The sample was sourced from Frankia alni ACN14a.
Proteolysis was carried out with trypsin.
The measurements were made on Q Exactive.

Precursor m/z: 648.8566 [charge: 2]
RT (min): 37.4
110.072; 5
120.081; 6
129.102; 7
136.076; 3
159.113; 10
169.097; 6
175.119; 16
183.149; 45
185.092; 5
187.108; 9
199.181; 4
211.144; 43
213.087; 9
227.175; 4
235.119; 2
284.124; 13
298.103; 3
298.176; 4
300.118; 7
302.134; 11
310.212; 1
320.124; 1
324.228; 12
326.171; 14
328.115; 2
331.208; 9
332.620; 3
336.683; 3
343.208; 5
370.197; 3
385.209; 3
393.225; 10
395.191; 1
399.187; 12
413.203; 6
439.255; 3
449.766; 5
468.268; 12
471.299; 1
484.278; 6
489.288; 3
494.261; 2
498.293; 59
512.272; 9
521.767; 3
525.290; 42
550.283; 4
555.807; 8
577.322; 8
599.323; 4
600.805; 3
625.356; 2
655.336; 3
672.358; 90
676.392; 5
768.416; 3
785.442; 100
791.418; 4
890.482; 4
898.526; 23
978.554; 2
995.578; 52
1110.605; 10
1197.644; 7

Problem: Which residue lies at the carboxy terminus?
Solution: It is arginine (R).

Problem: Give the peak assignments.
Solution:
  175.119 y1
  331.208 y3
  468.268 y4
  525.290 y5
  672.358 y6
  336.683 y6^2+
  785.442 y7
  393.225 y7^2+
  898.526 y8
  449.766 y8^2+
  995.578 y9
  498.293 y9^2+
  1110.605 y10
  555.807 y10^2+
  1197.644 y11
  599.323 y11^2+
  187.108 b2
  302.134 b3
  399.187 b4
  512.272 b5
  625.356 b6
  655.336 y6-NH3
  768.416 y7-NH3
  978.554 y9-NH3
  169.097 b2-H2O
  284.124 b3-H2O
  494.261 b5-H2O
  159.113 a2
  484.278 a5
  183.149 internal PI-CO
  185.092 internal DP-CO
  199.181 internal II-CO
  211.144 internal PI
  213.087 internal DP
  227.175 internal II
  300.118 internal SDP
  324.228 internal PII
  326.171 internal DPI
  413.203 internal SDPI
  439.255 internal DPII
  471.299 internal PIIF
  110.072 imm(H)
  120.081 imm(F)

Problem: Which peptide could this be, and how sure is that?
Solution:
1. VSDPIIFGHGVR, 99%

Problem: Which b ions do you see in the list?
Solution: b2, b3, b4, b5 and b6.